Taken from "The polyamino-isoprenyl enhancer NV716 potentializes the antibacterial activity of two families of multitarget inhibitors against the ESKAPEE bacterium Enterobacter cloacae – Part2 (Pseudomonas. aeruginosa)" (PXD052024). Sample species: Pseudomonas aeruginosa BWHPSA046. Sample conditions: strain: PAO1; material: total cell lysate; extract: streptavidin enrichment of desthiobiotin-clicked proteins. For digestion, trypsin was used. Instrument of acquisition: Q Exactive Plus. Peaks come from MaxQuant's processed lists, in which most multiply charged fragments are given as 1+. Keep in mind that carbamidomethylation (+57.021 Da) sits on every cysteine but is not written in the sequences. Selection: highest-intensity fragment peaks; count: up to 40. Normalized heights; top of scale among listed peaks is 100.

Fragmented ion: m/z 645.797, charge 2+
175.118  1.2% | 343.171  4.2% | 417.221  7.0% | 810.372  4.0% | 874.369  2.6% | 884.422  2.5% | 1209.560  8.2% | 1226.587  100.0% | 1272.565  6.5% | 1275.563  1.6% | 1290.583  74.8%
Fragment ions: [(175.12, "y(1)"), (343.17, "b(3)"), (417.22, "y(3)"), (810.37, "b(8)-CH4SO"), (874.37, "b(8)"), (884.42, "y(8)-CH4SO"), (1290.58, "precursor")]
Sequence: RGEPM(+15.99)TADNQR
Probability: 90%
Could also be: -
Mods: oxidation on M5
Chemical formula: C49H83N19O20S
Monoisotopic mass: 1289.5782 Da
Explained intensity: 45%
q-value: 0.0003
Source protein: Carbamate kinase (arcC, P13982)
Location: 15-25
Species: Pseudomonas aeruginosa
Observed mass: 1289.579 Da